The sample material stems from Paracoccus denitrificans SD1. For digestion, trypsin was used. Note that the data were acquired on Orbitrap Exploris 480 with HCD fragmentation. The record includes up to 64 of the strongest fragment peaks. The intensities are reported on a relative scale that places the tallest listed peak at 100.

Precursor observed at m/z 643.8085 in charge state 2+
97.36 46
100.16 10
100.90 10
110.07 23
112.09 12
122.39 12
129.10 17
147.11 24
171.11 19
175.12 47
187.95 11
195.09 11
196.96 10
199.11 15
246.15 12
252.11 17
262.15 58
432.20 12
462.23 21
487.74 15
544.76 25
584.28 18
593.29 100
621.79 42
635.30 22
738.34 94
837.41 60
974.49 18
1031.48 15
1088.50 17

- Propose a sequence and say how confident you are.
  TPGGHVFEAESR [near certain]

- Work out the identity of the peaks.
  [(110.07, "immonium H"), (112.09, "immonium R-NH3"), (171.11, "a(2)"), (175.12, "y(1)"), (195.09, "internal-GH"), (199.11, "b(2)"), (252.11, "internal-GGH"), (262.15, "y(2)"), (432.20, "b(5)-H2O"), (462.23, "y(4)"), (487.74, "y(8)(2+)"), (544.76, "y(10)(2+)"), (584.28, "y(11)-H2O(2+)"), (593.29, "y(11)(2+)"), (635.30, "precursor-NH3(2+)"), (738.34, "y(6)"), (837.41, "y(7)"), (1031.48, "y(9)")]